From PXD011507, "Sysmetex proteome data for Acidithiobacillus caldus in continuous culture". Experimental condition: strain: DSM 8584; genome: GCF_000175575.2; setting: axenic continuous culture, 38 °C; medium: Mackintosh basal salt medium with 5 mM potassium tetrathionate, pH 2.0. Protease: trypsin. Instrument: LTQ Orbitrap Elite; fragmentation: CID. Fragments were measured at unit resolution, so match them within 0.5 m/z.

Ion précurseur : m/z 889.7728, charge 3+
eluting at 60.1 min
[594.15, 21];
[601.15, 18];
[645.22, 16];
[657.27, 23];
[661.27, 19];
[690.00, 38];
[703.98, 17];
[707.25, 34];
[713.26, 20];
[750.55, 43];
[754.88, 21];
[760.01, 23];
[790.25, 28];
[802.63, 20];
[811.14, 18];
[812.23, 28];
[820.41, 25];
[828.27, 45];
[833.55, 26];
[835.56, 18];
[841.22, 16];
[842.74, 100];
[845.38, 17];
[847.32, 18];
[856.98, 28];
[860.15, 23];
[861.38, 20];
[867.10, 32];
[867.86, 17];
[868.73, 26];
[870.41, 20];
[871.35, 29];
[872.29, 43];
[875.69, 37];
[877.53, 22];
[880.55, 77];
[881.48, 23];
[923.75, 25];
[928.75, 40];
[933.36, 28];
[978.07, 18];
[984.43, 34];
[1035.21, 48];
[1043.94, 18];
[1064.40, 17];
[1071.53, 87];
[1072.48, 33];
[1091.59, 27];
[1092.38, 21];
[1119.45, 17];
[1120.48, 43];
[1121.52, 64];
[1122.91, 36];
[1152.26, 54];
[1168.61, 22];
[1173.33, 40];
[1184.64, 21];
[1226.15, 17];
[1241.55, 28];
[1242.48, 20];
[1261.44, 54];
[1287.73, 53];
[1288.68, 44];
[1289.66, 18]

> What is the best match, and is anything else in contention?
1. KGHYLNVTAPSPEEMYERAEFAK (99%)

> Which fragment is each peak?
842.74 y(14)++
1261.44 b(22)++
1152.26 b(20)++
1035.21 y(18)++
828.27 b(15)++ or y(21)+++
750.55 y(12)++
928.75 y(16)++
1173.33 y(20)++
984.43 b(9)
1241.55 y(21)++
1091.59 y(19)++
1168.61 b(11)
713.26 b(6)
847.32 y(22)+++
978.07 y(17)++

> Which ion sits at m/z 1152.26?
The annotation at m/z 1152.26 is b(20)++, which stands for the first 20 residues (KGHYLNVTAPSPEEMYERAE), charge 2+.

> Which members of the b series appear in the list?
b6, b9, b11, b20 and b22.

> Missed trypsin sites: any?
2; cleavage was missed after K1 and R18.